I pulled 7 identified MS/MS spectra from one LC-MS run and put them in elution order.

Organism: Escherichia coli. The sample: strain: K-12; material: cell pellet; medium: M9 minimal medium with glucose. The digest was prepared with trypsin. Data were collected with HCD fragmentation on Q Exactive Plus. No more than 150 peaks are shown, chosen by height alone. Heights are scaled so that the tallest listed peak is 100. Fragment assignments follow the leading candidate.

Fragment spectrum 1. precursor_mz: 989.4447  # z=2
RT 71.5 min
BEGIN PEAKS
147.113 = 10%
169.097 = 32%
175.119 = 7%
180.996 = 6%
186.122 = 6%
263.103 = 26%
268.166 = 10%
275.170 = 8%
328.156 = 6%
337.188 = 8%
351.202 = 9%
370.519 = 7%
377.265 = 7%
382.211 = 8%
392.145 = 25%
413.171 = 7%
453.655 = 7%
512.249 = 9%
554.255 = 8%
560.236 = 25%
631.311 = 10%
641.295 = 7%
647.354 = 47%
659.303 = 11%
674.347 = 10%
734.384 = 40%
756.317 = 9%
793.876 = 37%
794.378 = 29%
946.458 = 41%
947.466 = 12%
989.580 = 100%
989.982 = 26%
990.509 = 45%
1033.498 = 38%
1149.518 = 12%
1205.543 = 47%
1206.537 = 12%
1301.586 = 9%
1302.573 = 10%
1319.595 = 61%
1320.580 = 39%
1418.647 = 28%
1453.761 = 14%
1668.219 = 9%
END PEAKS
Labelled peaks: 147.113 is y1, 169.097 is internal PA, 263.103 is b2, 268.166 is internal PAV, 275.170 is y2, 382.211 is internal PAVN, 392.145 is b3, 554.255 is internal PAVNGD, 560.236 is b5, 631.311 is a6, 641.295 is b6-H2O, 647.354 is y5, 659.303 is b6, 734.384 is y6, 756.317 is b7-NH3, 793.876 is y15^2+, 794.378 is y15^2+ isotope, 946.458 is y8, 947.466 is y8 isotope, 1033.498 is y9, 1205.543 is y11, 1206.537 is y11 isotope, 1301.586 is y12-H2O, 1302.573 is y12-NH3, 1319.595 is y12, 1418.647 is y13
What it could be:
1) FDEPAVNGDSPDSPFQQK [0.99]
Elemental formula: C86H124N22O32; Precursor error: -0.2 ppm; Bonds covered: 11 of 17; Protein's organism: Escherichia coli; Neutral mass: 1976.875 Da; Order not fixed by the main ion series: F1-D2, P4-A5, G8-D9, P11-D12, P14-Q16

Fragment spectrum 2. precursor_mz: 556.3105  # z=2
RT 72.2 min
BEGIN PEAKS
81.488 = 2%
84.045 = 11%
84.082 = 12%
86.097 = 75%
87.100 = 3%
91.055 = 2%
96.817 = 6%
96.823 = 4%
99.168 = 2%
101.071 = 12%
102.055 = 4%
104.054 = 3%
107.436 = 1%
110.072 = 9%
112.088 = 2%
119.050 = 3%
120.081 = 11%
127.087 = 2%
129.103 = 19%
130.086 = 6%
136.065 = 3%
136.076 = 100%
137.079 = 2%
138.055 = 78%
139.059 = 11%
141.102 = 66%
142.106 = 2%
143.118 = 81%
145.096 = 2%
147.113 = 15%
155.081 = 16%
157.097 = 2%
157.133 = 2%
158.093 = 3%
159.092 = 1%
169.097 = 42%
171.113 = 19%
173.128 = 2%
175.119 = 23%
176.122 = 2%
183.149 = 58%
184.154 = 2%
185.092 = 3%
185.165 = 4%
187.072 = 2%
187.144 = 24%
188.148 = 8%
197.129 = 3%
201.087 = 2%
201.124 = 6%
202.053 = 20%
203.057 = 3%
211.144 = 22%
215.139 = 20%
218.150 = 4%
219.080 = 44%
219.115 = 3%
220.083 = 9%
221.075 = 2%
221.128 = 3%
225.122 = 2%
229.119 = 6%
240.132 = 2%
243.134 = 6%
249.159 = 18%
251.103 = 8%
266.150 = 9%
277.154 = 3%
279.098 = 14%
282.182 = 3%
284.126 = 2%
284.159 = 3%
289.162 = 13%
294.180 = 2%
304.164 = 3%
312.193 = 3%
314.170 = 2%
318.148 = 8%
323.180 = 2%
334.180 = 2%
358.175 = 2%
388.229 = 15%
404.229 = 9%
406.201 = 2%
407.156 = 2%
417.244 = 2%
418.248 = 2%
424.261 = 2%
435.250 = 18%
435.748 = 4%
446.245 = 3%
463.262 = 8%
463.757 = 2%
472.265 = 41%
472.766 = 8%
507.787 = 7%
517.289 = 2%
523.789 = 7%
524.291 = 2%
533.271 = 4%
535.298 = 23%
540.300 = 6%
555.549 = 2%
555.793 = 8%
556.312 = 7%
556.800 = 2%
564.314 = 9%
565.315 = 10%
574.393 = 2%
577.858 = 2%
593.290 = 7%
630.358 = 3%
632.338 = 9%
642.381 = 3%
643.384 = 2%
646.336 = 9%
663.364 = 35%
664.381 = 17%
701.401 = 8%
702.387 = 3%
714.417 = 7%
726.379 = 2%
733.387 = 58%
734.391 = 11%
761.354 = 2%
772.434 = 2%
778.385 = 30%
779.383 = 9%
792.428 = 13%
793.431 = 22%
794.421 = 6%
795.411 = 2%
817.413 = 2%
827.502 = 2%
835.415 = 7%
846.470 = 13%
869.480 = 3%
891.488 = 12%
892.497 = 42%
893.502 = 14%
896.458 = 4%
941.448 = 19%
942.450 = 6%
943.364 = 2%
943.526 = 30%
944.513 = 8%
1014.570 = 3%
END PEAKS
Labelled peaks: 84.045 is immonium E-H2O, 84.082 is immonium K-NH3, 86.097 is immonium L/I, 87.100 is immonium L/I isotope, 102.055 is immonium E, 129.103 is y1-H2O, 130.086 is y1-NH3, 141.102 is a2, 142.106 is a2 isotope, 147.113 is y1, 159.092 is immonium W, 169.097 is b2, 201.124 is y2-NH3, 218.150 is y2, 266.150 is b3, 282.182 is internal API, 294.180 is internal PIT-H2O, 312.193 is internal PIT, 404.229 is y3, 463.262 is y8-H2O^2+, 463.757 is y8-NH3^2+, 472.265 is y8^2+, 472.766 is y8^2+ isotope, 507.787 is y9^2+, 533.271 is y4, 540.300 is internal PITVE, 556.312 is precursor^2+, 632.338 is y5, 726.379 is internal PITVEW, 733.387 is y6, 734.391 is y6 isotope, 846.470 is y7, 943.526 is y8, 1014.570 is y9
What it could be:
1) PAPITVEWAK [0.90]
Elemental formula: C53H82N12O14; Precursor error: -0.8 ppm; Bonds covered: 9 of 9; Neutral mass: 1110.606 Da; Order not fixed by the main ion series: none
Apparently also in the isolation window: AM[Oxidation]VEVFLER, 2+, precursor 555.29. Ions: 175.119 is y1, 219.080 is b2, 318.148 is b3, 417.244 is y3, 564.314 is y4, 792.428 is y6, 891.488 is y7

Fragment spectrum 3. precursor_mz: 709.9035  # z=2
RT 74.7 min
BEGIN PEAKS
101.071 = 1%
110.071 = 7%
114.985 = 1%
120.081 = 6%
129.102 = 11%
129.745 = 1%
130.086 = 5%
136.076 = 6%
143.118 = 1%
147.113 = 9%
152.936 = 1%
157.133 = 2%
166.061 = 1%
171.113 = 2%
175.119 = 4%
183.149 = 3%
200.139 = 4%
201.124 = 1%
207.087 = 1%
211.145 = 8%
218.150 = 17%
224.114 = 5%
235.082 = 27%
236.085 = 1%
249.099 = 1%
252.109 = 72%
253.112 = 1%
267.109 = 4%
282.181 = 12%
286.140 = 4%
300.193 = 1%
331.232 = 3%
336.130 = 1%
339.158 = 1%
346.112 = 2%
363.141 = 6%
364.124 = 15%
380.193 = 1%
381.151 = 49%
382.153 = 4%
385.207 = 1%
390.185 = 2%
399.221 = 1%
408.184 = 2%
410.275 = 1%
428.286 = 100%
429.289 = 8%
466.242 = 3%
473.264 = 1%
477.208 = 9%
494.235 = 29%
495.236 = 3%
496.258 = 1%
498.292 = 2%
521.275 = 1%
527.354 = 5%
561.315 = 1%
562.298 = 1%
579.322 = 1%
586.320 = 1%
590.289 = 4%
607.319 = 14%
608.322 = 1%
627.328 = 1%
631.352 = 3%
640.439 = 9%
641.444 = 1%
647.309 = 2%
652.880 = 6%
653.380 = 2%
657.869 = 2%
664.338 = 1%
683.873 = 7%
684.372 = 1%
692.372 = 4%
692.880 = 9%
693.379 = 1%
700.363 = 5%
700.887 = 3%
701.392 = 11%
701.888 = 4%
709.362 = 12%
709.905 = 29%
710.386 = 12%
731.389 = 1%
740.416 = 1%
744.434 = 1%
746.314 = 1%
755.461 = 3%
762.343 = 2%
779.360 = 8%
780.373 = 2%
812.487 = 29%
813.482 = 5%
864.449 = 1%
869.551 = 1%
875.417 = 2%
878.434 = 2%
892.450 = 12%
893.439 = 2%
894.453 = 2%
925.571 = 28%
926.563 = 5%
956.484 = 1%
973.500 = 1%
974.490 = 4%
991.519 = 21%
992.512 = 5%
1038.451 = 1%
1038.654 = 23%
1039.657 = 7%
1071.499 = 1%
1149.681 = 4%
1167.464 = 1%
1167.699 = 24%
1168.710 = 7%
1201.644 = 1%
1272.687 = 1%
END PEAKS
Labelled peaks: 110.071 is immonium H, 129.102 is y1-H2O, 130.086 is y1-NH3, 143.118 is internal IG-CO, 147.113 is y1, 171.113 is internal IG, 183.149 is internal PL-CO, 200.139 is y2-H2O, 201.124 is y2-NH3, 211.145 is internal PL, 218.150 is y2, 224.114 is a2, 235.082 is b2-NH3, 236.085 is b2-NH3 isotope, 249.099 is internal HE-H2O, 252.109 is b2, 253.112 is b2 isotope, 267.109 is internal HE, 282.181 is internal PLA, 286.140 is internal IGD, 331.232 is y3, 363.141 is b3-H2O, 364.124 is b3-NH3, 380.193 is internal HEI, 381.151 is b3, 382.153 is b3 isotope, 385.207 is internal GDIV, 390.185 is b7^2+, 399.221 is internal IIGD, 410.275 is y4-H2O, 428.286 is y4, 429.289 is y4 isotope, 466.242 is a4, 477.208 is b4-NH3, 494.235 is b4, 495.236 is b4 isotope, 496.258 is b9^2+, 527.354 is y5, 579.322 is a5, 590.289 is b5-NH3, 607.319 is b5, 608.322 is b5 isotope, 640.439 is y6, 641.444 is y6 isotope, 647.309 is b6-NH3, 652.880 is y12^2+, 653.380 is y12^2+ isotope, 664.338 is b6, 701.392 is precursor-NH3^2+, 701.888 is precursor-NH3^2+ isotope, 709.905 is precursor^2+, 755.461 is y7, 762.343 is b7-NH3, 779.360 is b7, 812.487 is y8, 875.417 is b8-NH3, 892.450 is b8, 925.571 is y9, 973.500 is b9-H2O, 974.490 is b9-NH3, 991.519 is b9, 1038.654 is y10, 1039.657 is y10 isotope, 1149.681 is y11-H2O, 1167.699 is y11, 1168.710 is y11 isotope, 1201.644 is b11, 1272.687 is b12
What it could be:
1) NHEIIGDIVPLAK [0.99]
Elemental formula: C64H107N17O19; Precursor error: -0.3 ppm; Bonds covered: 12 of 12; Protein's organism: Escherichia coli; Neutral mass: 1417.792 Da; Order not fixed by the main ion series: none

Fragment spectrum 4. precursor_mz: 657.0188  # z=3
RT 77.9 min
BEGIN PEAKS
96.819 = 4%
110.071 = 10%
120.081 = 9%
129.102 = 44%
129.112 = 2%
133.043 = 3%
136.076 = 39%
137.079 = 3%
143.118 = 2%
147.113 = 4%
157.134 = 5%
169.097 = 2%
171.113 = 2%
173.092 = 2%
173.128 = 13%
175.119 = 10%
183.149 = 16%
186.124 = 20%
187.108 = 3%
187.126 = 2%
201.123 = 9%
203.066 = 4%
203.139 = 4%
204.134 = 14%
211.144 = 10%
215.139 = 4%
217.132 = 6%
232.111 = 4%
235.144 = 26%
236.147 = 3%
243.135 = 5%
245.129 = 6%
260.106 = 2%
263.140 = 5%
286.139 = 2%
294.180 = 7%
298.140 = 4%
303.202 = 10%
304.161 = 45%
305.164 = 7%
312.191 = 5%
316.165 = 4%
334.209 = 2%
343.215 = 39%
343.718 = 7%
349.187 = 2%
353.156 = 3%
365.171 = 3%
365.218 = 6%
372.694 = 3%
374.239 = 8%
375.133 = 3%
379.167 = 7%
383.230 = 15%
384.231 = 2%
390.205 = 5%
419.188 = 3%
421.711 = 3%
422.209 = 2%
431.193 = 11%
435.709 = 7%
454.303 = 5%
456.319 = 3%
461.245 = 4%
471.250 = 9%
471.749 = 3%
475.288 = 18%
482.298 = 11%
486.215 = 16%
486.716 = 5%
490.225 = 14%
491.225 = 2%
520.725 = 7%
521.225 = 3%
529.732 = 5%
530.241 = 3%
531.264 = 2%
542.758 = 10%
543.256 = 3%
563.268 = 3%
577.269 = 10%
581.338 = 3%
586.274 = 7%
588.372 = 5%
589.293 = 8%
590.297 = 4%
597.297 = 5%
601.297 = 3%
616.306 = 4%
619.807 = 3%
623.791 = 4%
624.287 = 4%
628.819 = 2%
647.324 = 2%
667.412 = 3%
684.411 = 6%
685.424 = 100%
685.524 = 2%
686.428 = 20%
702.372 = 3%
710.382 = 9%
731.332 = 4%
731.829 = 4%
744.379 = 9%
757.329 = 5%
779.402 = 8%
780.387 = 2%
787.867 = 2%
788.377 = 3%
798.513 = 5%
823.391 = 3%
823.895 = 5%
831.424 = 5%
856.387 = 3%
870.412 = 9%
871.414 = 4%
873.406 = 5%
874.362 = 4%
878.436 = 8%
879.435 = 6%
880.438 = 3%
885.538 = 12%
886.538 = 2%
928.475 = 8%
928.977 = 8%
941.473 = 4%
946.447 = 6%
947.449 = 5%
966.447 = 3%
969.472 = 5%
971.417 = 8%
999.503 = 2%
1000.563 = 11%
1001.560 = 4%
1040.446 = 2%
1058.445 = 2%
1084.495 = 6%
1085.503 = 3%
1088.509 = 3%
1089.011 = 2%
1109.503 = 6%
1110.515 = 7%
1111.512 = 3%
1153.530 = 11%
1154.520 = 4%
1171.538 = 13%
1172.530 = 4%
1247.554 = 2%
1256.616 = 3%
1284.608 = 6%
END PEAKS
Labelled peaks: 129.102 is y1-H2O, 129.112 is immonium R, 133.043 is immonium C(cam), 147.113 is y1, 183.149 is a2, 186.124 is y2-H2O, 187.108 is y2-NH3, 187.126 is y2-H2O isotope, 204.134 is y2, 211.144 is b2, 294.180 is internal PLT-H2O, 303.202 is y3, 312.191 is internal PLT, 334.209 is y7-H2O^2+, 343.215 is y7^2+, 343.718 is y7^2+ isotope, 374.239 is y4, 375.133 is internal C[Carbamidomethyl]VD, 383.230 is internal PLTA, 384.231 is internal PLTA isotope, 435.709 is b7^2+, 475.288 is y5, 482.298 is internal PLTAV, 542.758 is b9^2+, 543.256 is b9^2+ isotope, 577.269 is b10-H2O^2+, 581.338 is b5, 586.274 is b10^2+, 588.372 is y6, 597.297 is internal PDRVE, 667.412 is y7-H2O, 685.424 is y7, 686.428 is y7 isotope, 710.382 is b6, 757.329 is internal PDRVEC[Carbamidomethyl], 798.513 is y8, 870.412 is b7, 871.414 is b7 isotope, 885.538 is y9, 886.538 is y9 isotope, 928.475 is y17^2+, 928.977 is y17^2+ isotope, 969.472 is b8, 1000.563 is y10, 1001.560 is y10 isotope, 1153.530 is b10-H2O, 1171.538 is b10
What it could be:
1) LPDRVEC[Carbamidomethyl]VDSLPLTAVGK [0.99]
Elemental formula: C85H145N23O28S; Precursor error: -0.2 ppm; Bonds covered: 15 of 17; Protein's organism: Escherichia coli; Neutral mass: 1968.035 Da; Order not fixed by the main ion series: D3-V5

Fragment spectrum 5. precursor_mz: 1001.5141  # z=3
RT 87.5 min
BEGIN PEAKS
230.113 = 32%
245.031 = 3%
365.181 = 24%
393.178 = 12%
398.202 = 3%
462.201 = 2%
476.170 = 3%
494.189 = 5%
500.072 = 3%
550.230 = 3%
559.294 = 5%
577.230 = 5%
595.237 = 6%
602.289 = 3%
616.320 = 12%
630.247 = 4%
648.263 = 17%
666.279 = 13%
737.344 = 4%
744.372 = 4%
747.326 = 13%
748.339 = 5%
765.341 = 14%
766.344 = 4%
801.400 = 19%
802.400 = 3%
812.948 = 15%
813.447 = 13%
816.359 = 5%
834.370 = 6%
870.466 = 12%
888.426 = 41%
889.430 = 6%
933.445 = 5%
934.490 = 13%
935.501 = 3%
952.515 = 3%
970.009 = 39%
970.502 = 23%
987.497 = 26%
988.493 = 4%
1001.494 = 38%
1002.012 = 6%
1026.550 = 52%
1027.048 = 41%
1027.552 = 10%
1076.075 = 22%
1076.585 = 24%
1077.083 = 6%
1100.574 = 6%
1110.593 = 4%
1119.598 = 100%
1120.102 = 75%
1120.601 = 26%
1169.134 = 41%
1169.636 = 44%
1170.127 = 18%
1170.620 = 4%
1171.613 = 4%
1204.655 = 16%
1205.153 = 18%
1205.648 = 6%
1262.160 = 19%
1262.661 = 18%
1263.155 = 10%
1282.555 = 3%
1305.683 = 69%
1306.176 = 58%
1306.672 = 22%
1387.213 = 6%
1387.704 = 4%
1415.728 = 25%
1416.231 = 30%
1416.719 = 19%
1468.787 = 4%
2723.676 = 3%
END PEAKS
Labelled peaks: 230.113 is b3, 365.181 is a4, 393.178 is b4, 462.201 is b5-H2O, 559.294 is y6, 577.230 is b6-H2O, 595.237 is b6, 616.320 is y7, 648.263 is b7-H2O, 666.279 is b7, 737.344 is a8, 744.372 is y8, 747.326 is b8-H2O, 765.341 is b8, 766.344 is b8 isotope, 801.400 is y9, 802.400 is y9 isotope, 812.948 is y17^2+, 813.447 is y17^2+ isotope, 834.370 is b9-H2O, 870.466 is y18^2+, 888.426 is y10, 889.430 is y10 isotope, 934.490 is y19^2+, 970.009 is y20^2+, 987.497 is y11, 988.493 is y11 isotope, 1026.550 is y21^2+, 1027.048 is y21^2+ isotope, 1027.552 is y21^2+ 2nd isotope, 1076.075 is y22^2+, 1076.585 is y22^2+ isotope, 1077.083 is y22^2+ 2nd isotope, 1100.574 is y12, 1110.593 is y23-H2O^2+, 1119.598 is y23^2+, 1120.102 is y23^2+ isotope, 1120.601 is y23^2+ 2nd isotope, 1169.134 is y24^2+, 1169.636 is y24^2+ isotope, 1171.613 is y13, 1204.655 is y25^2+, 1205.153 is y25^2+ isotope, 1205.648 is y25^2+ 2nd isotope, 1262.160 is y26^2+, 1262.661 is y26^2+ isotope, 1263.155 is y26^2+ 2nd isotope, 1305.683 is y27^2+, 1306.176 is y27^2+ isotope, 1306.672 is y27^2+ 2nd isotope, 1387.213 is y28^2+, 1387.704 is y28^2+ isotope, 1415.728 is y29^2+, 1416.231 is y29^2+ isotope, 1468.787 is y16
What it could be:
1) TAGYSDAVSVLAQDRPSLAIVSGQGGAAGQR [0.99]
Elemental formula: C126H208N40O45; Precursor error: -0.4 ppm; Bonds covered: 22 of 30; Protein's organism: Escherichia coli; Neutral mass: 3001.520 Da; Order not fixed by the main ion series: T1-A2, P16-L18, G26-R31

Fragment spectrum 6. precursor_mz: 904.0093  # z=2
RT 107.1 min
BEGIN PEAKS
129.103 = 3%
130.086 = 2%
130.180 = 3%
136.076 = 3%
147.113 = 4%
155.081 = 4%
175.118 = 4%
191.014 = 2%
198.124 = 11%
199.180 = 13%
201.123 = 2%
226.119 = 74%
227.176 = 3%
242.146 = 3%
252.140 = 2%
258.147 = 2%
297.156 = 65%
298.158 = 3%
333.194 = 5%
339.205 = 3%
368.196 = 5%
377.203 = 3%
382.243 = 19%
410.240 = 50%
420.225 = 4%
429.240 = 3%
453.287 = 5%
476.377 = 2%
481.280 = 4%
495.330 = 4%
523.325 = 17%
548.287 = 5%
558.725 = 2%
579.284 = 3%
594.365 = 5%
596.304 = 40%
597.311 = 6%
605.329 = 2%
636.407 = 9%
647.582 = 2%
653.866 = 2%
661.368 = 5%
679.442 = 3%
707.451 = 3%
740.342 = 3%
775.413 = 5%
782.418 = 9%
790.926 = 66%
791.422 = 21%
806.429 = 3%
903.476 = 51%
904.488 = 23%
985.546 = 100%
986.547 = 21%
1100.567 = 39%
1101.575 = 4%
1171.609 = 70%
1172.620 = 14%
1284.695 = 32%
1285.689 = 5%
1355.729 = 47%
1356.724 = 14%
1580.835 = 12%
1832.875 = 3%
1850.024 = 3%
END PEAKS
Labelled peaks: 129.103 is y1-H2O, 130.086 is y1-NH3, 147.113 is y1, 198.124 is internal PQ-CO, 199.180 is a2, 226.119 is internal PQ, 227.176 is b2, 297.156 is internal PQA, 298.158 is internal PQA isotope, 333.194 is y2, 339.205 is internal LPQ, 410.240 is internal LPQA, 420.225 is y3, 481.280 is internal PQAIA, 495.330 is a5, 523.325 is b5, 548.287 is y4, 596.304 is internal PQAIAD, 597.311 is internal PQAIAD isotope, 636.407 is b6, 661.368 is y5, 707.451 is b7, 775.413 is y6, 782.418 is y14-NH3^2+, 790.926 is y14^2+, 791.422 is y14^2+ isotope, 985.546 is y8, 986.547 is y8 isotope, 1100.567 is y9, 1101.575 is y9 isotope, 1171.609 is y10, 1172.620 is y10 isotope, 1284.695 is y11, 1285.689 is y11 isotope, 1355.729 is y12, 1356.724 is y12 isotope, 1580.835 is y14
What it could be:
1) LLPQAIADPLNLQSWK [0.99]
Elemental formula: C84H135N21O23; Precursor error: +0.0 ppm; Bonds covered: 12 of 15; Protein's organism: Escherichia coli; Neutral mass: 1806.004 Da; Order not fixed by the main ion series: P3-Q4, P9-L10

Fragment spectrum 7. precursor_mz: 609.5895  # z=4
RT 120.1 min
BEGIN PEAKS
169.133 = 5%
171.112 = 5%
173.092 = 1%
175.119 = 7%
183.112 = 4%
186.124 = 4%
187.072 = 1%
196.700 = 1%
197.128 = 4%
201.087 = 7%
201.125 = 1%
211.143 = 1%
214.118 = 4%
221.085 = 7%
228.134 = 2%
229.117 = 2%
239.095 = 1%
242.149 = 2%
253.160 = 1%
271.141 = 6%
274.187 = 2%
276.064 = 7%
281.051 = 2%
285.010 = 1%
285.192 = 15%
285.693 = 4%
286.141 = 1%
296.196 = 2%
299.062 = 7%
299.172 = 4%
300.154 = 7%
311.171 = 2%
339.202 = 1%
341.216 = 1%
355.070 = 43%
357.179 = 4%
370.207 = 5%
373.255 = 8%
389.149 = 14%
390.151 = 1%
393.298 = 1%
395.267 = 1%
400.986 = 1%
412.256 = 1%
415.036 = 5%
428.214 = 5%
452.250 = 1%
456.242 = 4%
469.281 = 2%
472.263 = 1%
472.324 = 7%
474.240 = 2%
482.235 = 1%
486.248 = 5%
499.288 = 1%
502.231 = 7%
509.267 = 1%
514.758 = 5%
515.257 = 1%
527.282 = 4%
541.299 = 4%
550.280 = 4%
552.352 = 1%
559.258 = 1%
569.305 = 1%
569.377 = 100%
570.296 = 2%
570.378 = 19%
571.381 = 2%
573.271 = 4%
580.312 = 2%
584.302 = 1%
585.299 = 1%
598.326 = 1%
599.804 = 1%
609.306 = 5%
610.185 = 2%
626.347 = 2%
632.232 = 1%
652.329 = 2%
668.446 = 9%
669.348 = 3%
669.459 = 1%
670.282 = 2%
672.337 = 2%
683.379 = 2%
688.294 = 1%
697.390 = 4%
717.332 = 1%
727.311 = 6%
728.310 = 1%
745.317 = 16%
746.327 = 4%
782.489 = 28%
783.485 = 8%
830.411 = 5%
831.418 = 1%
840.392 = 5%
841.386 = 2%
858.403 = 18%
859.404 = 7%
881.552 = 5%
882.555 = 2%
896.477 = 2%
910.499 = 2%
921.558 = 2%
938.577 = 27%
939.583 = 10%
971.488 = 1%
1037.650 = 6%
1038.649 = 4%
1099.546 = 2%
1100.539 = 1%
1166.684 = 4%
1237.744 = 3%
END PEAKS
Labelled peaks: 169.133 is internal VP-CO, 171.112 is internal GI, 173.092 is internal AE-CO, 175.119 is y1, 186.124 is internal VN-CO, 187.072 is internal AD, 197.128 is internal VP, 201.087 is internal AE, 201.125 is internal DL-CO, 214.118 is internal VN, 228.134 is internal GAV, 229.117 is internal DL, 242.149 is internal IGA, 271.141 is internal GVN, 274.187 is y2, 276.064 is b2, 285.192 is y5^2+, 285.693 is y5^2+ isotope, 286.141 is internal DGI, 296.196 is internal VPV, 299.172 is internal GAVA, 300.154 is internal IAD, 311.171 is internal NVP, 341.216 is internal GIIG, 357.179 is internal IADG, 370.207 is internal VGVN, 373.255 is y3, 389.149 is b3, 390.151 is b3 isotope, 395.267 is internal VPVV, 472.324 is y4, 474.240 is a4, 502.231 is b4, 552.352 is y5-NH3, 569.377 is y5, 570.378 is y5 isotope, 571.381 is y5 2nd isotope, 573.271 is b5, 668.446 is y6, 670.282 is b6-H2O, 688.294 is b6, 727.311 is b7-H2O, 728.310 is b7-H2O isotope, 745.317 is b7, 782.489 is y7, 783.485 is y7 isotope, 830.411 is a8, 831.418 is a8 isotope, 840.392 is b8-H2O, 858.403 is b8, 859.404 is b8 isotope, 881.552 is y8, 882.555 is y8 isotope, 921.558 is y9-NH3, 938.577 is y9, 939.583 is y9 isotope, 971.488 is b9, 1037.650 is y10, 1038.649 is y10 isotope, 1099.546 is b11, 1166.684 is y11
What it could be:
1) C[Carbamidomethyl]DLIADGIIGAVAEVGVNVPVVVR [0.99]
Elemental formula: C107H183N29O33S; Precursor error: +1.4 ppm; Bonds covered: 20 of 23; Protein's organism: Escherichia coli; Neutral mass: 2434.329 Da; Order not fixed by the main ion series: C1-D2, G10-A11, V12-A13